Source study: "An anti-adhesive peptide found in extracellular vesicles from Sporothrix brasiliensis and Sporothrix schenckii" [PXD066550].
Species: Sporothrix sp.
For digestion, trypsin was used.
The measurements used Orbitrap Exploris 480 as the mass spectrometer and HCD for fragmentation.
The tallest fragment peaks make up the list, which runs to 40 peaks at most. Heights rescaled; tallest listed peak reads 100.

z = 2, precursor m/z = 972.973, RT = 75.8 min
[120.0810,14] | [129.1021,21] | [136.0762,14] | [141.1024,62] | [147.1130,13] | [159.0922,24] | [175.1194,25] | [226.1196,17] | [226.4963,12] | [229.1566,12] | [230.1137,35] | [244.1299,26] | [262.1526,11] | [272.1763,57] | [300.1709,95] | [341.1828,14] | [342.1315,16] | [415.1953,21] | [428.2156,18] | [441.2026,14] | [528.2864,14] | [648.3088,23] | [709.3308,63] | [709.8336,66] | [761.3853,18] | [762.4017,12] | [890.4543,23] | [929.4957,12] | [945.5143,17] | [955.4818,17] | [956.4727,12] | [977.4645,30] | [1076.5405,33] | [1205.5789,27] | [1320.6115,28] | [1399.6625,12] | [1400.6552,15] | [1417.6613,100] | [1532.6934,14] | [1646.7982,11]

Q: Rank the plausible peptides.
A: IWLDPN[Deamidated]EVSEISNANSR
Estimated confidence: almost certain, 99%

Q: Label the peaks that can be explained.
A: {"immonium W": 159.0922, "y1": 175.1194, "y2": 262.1526, "a2": 272.1763, "b2": 300.1709, "internal PN[Deamidated]E": 342.1315, "internal LDPN[Deamidated]": 441.2026, "b4": 528.2864, "y6": 648.3088, "y13++": 709.3308, "y13++ isotope": 709.8336, "y7": 761.3853, "y9": 977.4645, "y10": 1076.5405, "y11": 1205.5789, "y12": 1320.6115, "y13-H2O": 1399.6625, "y13-NH3": 1400.6552, "y13": 1417.6613, "y14": 1532.6934}

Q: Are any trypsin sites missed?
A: There are none.

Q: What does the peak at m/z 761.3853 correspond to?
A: The peak at m/z 761.3853 is assigned to y7, which represents the last 7 residues (ISNANSR), charge 1+.

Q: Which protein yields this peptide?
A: Ribosomal protein L19 (RPL19B, A0ABP0BMC4, Sporothrix eucalyptigena), residues 67 to 83 (other genes whose proteins hold it: 1).

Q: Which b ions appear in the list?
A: b2 and b4.